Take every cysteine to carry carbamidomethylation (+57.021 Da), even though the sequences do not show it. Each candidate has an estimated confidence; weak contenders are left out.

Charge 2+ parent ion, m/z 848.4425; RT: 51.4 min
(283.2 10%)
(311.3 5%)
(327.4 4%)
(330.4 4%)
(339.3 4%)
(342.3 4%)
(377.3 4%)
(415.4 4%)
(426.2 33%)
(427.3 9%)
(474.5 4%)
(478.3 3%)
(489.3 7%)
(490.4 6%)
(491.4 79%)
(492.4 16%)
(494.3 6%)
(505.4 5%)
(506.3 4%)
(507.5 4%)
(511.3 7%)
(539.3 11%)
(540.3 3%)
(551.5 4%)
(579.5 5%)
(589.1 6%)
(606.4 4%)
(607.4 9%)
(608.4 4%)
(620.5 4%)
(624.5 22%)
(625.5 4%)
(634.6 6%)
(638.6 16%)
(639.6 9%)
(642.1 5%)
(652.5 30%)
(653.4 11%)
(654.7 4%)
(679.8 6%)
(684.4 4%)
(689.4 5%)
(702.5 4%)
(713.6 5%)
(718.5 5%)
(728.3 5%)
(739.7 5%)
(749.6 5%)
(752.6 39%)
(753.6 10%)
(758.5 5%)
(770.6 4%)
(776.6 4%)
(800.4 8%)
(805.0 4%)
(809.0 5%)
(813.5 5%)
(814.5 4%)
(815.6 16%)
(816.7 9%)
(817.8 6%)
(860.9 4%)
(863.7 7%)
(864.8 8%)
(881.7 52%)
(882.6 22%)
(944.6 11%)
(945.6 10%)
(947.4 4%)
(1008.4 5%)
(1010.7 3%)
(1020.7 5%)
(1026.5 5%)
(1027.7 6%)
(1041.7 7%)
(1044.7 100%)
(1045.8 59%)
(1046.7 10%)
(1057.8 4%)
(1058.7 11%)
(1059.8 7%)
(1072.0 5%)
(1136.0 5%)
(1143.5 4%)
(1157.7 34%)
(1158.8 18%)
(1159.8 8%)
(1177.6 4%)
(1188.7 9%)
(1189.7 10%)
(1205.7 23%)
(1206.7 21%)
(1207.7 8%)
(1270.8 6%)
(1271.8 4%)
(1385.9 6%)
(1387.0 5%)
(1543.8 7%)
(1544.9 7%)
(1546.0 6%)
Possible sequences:
  FYDLLYENFPQIK(+6) (confidence 99%)
Modified residues: a heavy SILAC label on K13
Molecular formula: C77[13C]6H116N16O22
Precursor mass error: +3.1 ppm
Matched intensity: 70%
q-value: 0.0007
Protein's organism: Saccharomyces cerevisiae
Precursor neutral mass: 1694.870 Da
Order not shown by the fragments: F1-Y2, P10-I12
Marked peaks: 491.4: y4, 638.6: y5, 752.6: y6, 881.7: y7, 1044.7: y8, 1157.7: y9, 579.5: y9 2+, 1270.8: y10, 1385.9: y11, 311.3: b2, 426.2: b3, 539.3: b4, 652.5: b5, 815.6: b6, 944.6: b7, 1058.7: b8, 1205.7: b9, 1543.8: b12, 474.5: y4-NH3, 620.5: y5-H2O, 1027.7: y8-NH3, 634.6: b5-H2O, 1188.7: b9-NH3, 283.2: a2, 624.5: a5, 427.3: b3 iso1, 492.4: y4 iso1, 540.3: b4 iso1, 653.4: b5 iso1, 753.6: y6 iso1, 816.7: b6 iso1, 882.6: y7 iso1, 1045.8: y8 iso1, 1059.8: b8 iso1, 1158.8: y9 iso1, 1206.7: b9 iso1, 1271.8: y10 iso1, 1387.0: y11 iso1, 1544.9: b12 iso1

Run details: Sample species: Saccharomyces cerevisiae. Sample details: material: cells; medium: synthetic complete medium (SILAC light/heavy); time: early logarithmic phase. The protease here was trypsin. The peptide ions were fragmented by CID; the mass spectrometer was LTQ Orbitrap Velos. Fragment masses are of low resolution, good to about 0.5 m/z.